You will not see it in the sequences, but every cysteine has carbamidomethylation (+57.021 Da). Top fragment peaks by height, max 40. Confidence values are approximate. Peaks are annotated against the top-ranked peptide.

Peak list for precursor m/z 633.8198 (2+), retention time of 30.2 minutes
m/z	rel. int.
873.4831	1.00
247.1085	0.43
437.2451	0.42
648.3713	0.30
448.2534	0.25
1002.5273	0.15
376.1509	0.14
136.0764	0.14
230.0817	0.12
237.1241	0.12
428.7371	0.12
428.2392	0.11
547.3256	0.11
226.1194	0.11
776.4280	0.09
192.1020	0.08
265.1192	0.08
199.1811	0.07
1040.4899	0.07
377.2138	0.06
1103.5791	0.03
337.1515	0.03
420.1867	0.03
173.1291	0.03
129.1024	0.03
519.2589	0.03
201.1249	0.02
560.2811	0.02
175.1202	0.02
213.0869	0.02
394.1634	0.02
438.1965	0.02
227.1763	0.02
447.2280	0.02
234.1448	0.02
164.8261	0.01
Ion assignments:
- y1+ +R, 175.1202
- y3+ +TT, 377.2138
- y4+ +A, 448.2534
- y5+ +V, 547.3256
- y6+ +T, 648.3713
- y7+ +Q, 776.4280
- y8+ +P, 873.4831
- y8++, 437.2451
- y9+ +E, 1002.5273
- y10+ +T, 1103.5791
- b2+ +YT, 265.1192
- b3+ +E, 394.1634
- y8-H2O++, 428.2392
- y8-NH3++, 428.7371
- b2-H2O+, 247.1085
- b3-H2O+, 376.1509
- a2+, 237.1241
- int(TV-CO), 173.1291
- int(TV), 201.1249
- int(PQ), 226.1194
- Imm-Y, 136.0764
Likeliest peptide: YTEPQTVATTR (confident)
Molecular formula: C54H87N15O20
Calculated monoisotopic mass: 1265.6252 Da
Intensity explained: 87%
Cleavages seen: 9 of 10
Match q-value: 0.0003
Measured neutral mass: 1265.625 Da

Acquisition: The digesting enzyme was trypsin. The spectra come from Q Exactive, and fragmentation was by HCD.